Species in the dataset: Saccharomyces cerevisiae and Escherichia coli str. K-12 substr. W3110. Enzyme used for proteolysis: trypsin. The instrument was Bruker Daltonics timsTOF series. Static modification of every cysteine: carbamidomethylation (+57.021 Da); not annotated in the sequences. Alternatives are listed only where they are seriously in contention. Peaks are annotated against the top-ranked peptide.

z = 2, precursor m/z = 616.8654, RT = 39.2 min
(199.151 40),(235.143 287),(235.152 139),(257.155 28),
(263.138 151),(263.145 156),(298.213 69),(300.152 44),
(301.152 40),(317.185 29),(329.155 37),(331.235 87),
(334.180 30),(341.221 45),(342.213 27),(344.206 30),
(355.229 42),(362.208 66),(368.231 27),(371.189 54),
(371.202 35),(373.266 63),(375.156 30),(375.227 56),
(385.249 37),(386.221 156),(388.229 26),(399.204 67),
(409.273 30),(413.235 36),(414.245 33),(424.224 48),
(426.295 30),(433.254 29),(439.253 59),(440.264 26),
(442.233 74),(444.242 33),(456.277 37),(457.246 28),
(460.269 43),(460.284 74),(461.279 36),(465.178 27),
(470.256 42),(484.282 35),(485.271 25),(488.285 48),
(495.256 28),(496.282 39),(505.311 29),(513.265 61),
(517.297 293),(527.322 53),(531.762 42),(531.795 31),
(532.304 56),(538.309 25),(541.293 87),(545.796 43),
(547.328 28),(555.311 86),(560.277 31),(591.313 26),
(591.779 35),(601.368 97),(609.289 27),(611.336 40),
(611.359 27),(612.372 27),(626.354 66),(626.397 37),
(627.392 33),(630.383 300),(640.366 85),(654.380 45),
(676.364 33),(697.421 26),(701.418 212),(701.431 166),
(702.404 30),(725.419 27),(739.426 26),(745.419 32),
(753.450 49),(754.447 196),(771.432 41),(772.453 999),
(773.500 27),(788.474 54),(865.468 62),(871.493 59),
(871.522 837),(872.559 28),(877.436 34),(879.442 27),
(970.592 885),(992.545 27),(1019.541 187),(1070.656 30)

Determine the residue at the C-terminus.
The residue is lysine (K).

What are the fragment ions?
y3 +LAK	331.24
y4 +E	460.28
y5 +G	517.30
y6 +L	630.38
y7 +A	701.42
y8 +A	772.45
y9 +V	871.52
y10 +V	970.59
b2 +YV	263.14
b3 +V	362.21
b4 +V	461.28
b5 +A	532.30
y6-H2O	612.37
y7-H2O(2+)	342.21
y8-H2O	754.45
a2	235.14
int. VVV	298.21
int. ALGE	371.19
int. LGEL	413.24

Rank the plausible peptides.
YVVVAALGELAK - high, 99%

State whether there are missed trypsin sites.
Missed sites: 0.

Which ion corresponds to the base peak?
The ion at m/z 772.453 is y8, corresponding to the last 8 residues (AALGELAK), charge 1+.

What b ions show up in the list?
b2, b3, b4 and b5.

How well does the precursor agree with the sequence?
The m/z calculates to 616.8661, so the error is -1.1 ppm.